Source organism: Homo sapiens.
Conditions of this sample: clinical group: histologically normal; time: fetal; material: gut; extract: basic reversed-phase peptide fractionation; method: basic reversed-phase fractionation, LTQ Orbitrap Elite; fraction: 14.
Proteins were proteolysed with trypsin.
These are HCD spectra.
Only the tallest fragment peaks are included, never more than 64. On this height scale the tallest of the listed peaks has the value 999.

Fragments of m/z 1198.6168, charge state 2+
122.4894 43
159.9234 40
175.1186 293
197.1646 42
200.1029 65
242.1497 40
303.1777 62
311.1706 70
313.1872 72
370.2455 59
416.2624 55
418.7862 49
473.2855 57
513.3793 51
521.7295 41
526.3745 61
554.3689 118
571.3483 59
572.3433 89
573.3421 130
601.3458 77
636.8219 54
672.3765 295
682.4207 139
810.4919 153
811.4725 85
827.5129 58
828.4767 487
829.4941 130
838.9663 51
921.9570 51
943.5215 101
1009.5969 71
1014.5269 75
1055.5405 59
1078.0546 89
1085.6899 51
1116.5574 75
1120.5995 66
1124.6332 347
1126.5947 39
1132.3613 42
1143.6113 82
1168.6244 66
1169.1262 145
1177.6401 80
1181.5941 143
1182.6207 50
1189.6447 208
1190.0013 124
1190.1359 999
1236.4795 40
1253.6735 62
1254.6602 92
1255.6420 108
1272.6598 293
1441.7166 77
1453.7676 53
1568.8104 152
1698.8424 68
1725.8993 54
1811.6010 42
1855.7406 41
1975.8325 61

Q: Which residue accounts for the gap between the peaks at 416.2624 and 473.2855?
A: The step is 57.0231; glycine (G) has residue mass 57.0215 and matches it.

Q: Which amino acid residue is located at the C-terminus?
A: That is arginine (R).

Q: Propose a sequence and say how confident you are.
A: KIQALQQQADEAEDRAQGLQR
Confidence: near certain, 99%
Next best: none

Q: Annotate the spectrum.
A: 175.12 = y1, 303.18 = y2, 416.26 = y3, 473.29 = y4, 601.35 = y5, 672.38 = y6, 828.48 = y7, 943.52 = y8, 1143.61 = y10, 1272.66 = y11, 636.82 = y11^2, 921.96 = y16^2, 1078.05 = y19^2, 370.25 = b3, 554.37 = b5, 682.42 = b6, 810.49 = b7, 1009.60 = b9, 1124.63 = b10, 1253.67 = b11, 811.47 = y7-17, 1055.54 = y9-17, 526.37 = a5, 313.19 = IQA internal